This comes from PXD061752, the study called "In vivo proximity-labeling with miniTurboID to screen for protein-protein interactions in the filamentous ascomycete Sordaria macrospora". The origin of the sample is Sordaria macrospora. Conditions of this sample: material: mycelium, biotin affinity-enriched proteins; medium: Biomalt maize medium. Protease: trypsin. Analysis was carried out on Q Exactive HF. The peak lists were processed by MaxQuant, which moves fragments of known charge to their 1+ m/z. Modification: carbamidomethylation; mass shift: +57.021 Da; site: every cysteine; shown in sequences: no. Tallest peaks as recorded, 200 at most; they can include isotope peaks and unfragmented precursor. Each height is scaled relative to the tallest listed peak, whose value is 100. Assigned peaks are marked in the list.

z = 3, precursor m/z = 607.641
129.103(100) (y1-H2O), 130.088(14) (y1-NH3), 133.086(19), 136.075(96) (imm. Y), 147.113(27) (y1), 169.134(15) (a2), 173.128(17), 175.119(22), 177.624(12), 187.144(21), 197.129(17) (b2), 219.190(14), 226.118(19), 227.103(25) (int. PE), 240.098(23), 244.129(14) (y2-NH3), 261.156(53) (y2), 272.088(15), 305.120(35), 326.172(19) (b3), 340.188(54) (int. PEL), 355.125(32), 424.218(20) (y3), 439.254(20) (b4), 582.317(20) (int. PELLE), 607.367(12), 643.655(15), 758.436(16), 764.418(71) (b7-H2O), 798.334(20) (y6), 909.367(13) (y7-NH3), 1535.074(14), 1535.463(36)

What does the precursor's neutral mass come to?
Neutral mass: 1819.901 Da; formula: (m/z − 1.00728) × 3.

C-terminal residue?
Lysine, K.

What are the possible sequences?
VPELLETIQQDMYNK
Match probability: 99%

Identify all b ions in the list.
b2, b3 and b4.